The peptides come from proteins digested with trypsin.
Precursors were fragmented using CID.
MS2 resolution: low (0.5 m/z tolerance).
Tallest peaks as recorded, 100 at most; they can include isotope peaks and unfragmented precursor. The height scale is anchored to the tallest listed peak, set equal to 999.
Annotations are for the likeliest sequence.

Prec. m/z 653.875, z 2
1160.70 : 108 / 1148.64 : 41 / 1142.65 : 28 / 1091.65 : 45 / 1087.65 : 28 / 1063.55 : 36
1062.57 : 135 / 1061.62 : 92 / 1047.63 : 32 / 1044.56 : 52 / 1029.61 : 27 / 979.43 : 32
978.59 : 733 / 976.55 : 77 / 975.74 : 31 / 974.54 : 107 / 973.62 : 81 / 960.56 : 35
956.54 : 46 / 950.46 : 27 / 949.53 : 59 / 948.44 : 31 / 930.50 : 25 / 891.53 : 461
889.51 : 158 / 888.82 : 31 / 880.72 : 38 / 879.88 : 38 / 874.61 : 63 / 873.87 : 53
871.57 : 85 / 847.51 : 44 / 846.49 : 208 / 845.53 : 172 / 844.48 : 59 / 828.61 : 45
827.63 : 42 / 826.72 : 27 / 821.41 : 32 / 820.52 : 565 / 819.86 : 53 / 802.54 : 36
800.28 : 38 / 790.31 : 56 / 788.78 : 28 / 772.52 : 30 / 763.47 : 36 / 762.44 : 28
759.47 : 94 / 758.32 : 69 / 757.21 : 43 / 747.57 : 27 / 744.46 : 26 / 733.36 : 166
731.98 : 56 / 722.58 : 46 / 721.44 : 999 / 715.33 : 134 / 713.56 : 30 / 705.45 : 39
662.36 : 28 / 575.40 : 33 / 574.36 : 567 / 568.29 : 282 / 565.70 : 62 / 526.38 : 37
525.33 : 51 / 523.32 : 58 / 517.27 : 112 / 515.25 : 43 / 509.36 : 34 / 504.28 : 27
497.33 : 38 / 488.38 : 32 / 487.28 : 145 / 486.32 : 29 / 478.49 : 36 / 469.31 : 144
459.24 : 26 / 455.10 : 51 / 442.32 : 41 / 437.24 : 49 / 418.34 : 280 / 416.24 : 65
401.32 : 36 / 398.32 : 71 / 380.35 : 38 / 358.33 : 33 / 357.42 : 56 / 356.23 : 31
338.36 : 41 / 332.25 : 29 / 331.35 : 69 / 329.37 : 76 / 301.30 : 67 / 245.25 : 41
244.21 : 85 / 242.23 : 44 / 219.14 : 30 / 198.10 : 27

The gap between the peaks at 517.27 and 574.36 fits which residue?
Difference 57.09, in line with glycine (G) (residue mass 57.02).

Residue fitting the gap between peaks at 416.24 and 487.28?
The observed gap, 71.04, agrees with the residue mass of alanine (A), 71.04.

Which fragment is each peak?
mz,ion
198.10,b(3)-H2O+
242.23,y(2)-H2O+
301.30,a(4)+
331.35,y(3)+
398.32,b(5)-H2O+
416.24,b(5)+
418.34,y(4)+
459.24,a(6)+
469.31,b(6)-H2O+
487.28,b(6)+
488.38,b(6)+ 13C
517.27,y(5)+
568.29,b(7)-H2O+
574.36,y(6)+
575.40,y(6)+ 13C
705.45,a(8)+
715.33,b(8)-H2O+
721.44,y(7)+
722.58,y(7)+ 13C
733.36,b(8)+
772.52,b(9)-H2O+
802.54,y(8)-H2O+
820.52,y(8)+
821.41,y(8)+ 13C
871.57,b(10)-H2O+
889.51,b(10)+
891.53,y(9)+
960.56,y(10)-H2O+
976.55,b(11)+
978.59,y(10)+
979.43,y(10)+ 13C
1029.61,b(12)-H2O+
1047.63,b(12)+
1091.65,y(11)+
1142.65,b(13)-H2O+
1148.64,y(12)+
1160.70,b(13)+

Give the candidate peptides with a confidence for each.
ASGLSAVFGVSALK, near certain, 99%

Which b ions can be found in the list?
b5, b6, b8, b10, b11, b12 and b13.